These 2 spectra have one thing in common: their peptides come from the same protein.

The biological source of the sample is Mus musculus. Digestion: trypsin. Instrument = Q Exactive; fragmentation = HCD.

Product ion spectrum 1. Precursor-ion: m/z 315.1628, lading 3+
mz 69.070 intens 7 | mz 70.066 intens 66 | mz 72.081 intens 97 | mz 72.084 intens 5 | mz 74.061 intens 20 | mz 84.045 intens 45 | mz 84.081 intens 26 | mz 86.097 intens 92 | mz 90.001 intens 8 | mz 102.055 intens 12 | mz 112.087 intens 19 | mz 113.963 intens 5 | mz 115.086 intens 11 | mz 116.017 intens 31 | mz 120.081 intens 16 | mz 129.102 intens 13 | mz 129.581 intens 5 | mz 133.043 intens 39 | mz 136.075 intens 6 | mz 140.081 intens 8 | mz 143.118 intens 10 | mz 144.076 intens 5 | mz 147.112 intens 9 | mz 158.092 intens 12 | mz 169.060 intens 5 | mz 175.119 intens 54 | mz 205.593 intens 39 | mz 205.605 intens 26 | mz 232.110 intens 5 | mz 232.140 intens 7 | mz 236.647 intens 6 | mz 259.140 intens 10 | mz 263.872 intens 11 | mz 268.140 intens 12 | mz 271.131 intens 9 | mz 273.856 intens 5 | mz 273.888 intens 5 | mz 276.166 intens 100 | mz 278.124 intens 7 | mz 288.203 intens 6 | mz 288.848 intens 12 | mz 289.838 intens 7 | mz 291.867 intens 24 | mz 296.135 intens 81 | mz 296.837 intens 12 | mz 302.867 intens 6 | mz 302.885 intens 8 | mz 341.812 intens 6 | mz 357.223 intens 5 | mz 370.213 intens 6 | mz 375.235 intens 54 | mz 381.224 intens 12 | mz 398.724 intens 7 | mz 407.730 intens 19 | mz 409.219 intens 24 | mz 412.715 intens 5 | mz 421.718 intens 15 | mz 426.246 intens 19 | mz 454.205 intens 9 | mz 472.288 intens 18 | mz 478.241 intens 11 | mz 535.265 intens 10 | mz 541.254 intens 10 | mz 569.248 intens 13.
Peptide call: TH(cam)IC(cam)VTR
Certainty: 90%
Labelled peaks:
276.166: y2
72.081: imm. V
86.097: imm. L/I
296.135: b2
175.119: y1
375.235: y3
133.043: imm. C(cam)
409.219: b3
74.061: a1
112.087: imm. R-NH3
421.718: y6(2+)
569.248: b4
158.092: y1-NH3
381.224: a3
541.254: a4
535.265: y4
259.140: y2-NH3
278.124: b2-H2O
357.223: y3-H2O
412.715: y6-H2O(2+)
129.581: y2-H2O(2+)

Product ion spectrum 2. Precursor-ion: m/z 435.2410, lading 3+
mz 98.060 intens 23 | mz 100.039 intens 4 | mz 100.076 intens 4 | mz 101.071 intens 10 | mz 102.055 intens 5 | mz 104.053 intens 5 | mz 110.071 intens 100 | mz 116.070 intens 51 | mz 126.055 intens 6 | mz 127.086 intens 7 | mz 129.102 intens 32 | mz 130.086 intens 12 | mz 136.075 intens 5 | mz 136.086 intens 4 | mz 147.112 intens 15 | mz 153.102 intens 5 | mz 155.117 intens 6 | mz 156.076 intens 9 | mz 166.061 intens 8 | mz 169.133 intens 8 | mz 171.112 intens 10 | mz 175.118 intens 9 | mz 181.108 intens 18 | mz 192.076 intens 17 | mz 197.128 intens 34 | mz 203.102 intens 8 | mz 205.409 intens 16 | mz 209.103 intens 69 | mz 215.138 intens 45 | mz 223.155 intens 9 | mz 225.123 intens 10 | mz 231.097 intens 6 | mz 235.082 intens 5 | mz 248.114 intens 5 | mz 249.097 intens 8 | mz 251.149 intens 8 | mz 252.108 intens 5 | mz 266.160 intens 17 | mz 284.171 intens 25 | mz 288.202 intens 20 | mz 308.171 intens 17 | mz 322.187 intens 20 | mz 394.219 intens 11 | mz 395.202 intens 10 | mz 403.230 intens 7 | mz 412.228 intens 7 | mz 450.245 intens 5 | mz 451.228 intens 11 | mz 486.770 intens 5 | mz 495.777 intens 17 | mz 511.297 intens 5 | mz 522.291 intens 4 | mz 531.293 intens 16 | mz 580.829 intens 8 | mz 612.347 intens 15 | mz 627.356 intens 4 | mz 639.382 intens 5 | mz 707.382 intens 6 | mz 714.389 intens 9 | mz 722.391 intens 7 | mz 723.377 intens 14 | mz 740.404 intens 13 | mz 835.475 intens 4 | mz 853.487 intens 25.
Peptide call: (ac)-TVAHIQTVQHK
Certainty: 90%
Labelled peaks:
110.071: imm. H
209.103: AH internal
116.070: a1
215.138: a2
129.102: y1-H2O
853.487: y7
284.171: y2
322.187: AHI internal
181.108: AH-CO internal
495.777: y8(2+)
308.171: VAH internal
266.160: y2-H2O
531.293: y9(2+)
147.112: y1
612.347: y5
723.377: y6-NH3
740.404: y6
130.086: y1-NH3
451.228: b4
394.219: y3-H2O
101.071: imm. Q
171.112: VA internal
225.123: b2-H2O
395.202: y3-NH3
223.155: HI-CO internal
580.829: y10(2+)
251.149: HI internal
412.228: y3
722.391: y6-H2O
450.245: AHIQ internal
486.770: y8-H2O(2+)
511.297: y4
835.475: y7-H2O
522.291: y9-H2O(2+)

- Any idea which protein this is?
  Long-chain specific acyl-CoA dehydrogenase, mitochondrial (Acadl, P51174).

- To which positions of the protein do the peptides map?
  TVAHIQTVQHK (323-333), THICVTR (339-345).

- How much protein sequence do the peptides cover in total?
  The protein has 430 residues and they cover 18 of them (4%).